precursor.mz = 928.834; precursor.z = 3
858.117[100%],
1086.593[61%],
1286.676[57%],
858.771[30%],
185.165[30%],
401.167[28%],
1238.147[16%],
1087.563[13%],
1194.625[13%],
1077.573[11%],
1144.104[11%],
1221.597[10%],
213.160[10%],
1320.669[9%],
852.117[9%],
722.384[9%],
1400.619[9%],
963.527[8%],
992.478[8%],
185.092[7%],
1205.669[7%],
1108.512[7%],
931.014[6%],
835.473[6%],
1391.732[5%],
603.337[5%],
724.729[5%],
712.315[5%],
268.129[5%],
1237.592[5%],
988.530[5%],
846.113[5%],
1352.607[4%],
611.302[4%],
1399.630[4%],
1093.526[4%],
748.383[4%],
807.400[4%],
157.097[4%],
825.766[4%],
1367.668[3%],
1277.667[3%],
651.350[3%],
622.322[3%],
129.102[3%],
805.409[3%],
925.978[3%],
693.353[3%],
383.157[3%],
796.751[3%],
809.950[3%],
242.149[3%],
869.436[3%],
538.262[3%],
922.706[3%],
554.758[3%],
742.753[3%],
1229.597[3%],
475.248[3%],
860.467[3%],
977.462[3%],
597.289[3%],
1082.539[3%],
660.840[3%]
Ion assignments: 157.097 = int PS-CO | 185.092 = int PS | 185.165 = a2+ | 213.160 = b2+ | 242.149 = int GAI | 401.167 = int PSTD | 538.262 = y4+ | 597.289 = int PSTDPV | 603.337 = y11++ | 651.350 = y5+ | 722.384 = y6+ | 809.950 = y15++ | 825.766 = y23+++ | 835.473 = y7+ | 858.117 = y24+++ | 931.014 = y17++ | 963.527 = y9+ | 988.530 = y18++ | 1077.573 = y10+ | 1086.593 = y20++ | 1144.104 = y21++ | 1194.625 = y22++ | 1205.669 = y11+ | 1238.147 = y23++ | 1277.667 = b12-NH3+ | 1286.676 = y24++ | 1391.732 = y13+
First choice: VIPSTDPVDLEKVADKNGAIALEFSR
Assignment confidence: 0.99
Other candidates: none in contention
Mods: none; Calculated monoisotopic mass: 2783.4705 Da; Share of listed intensity explained: 68%; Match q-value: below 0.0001; From protein: PKD/Chitinase domain-containing protein (Celly_2489, F0RI25); Residues: 234-259; Order not shown by the fragments: V1-I2, P7-V8, L10-E11, K12-V13, A14-D15, G18-A19, E23-R26
Further peaks fit a co-eluting peptide: VVDNTPHDVMLVLDGSTGQNAFEQAK, charge 3, m/z 929.12; its peaks: 622.322 = y5+ | 693.353 = y6+ | 807.400 = y7+ | 992.478 = y9+ | 1093.526 = y10+ | 1108.512 = b10+ | 1221.597 = b11+ | 1237.592 = y12+ | 1320.669 = b12+ | 1352.607 = y13+

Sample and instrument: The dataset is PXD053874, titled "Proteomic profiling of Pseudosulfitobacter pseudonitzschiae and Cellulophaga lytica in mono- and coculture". The study covers Cellulophaga lytica and Pseudosulfitobacter pseudonitzschiae. Sample details: material: cells from agar colonies; medium: RMAR agar (1.2% agar). Proteins were subjected to digestion with trypsin. Instrument: Orbitrap Exploris 480; fragmentation: HCD.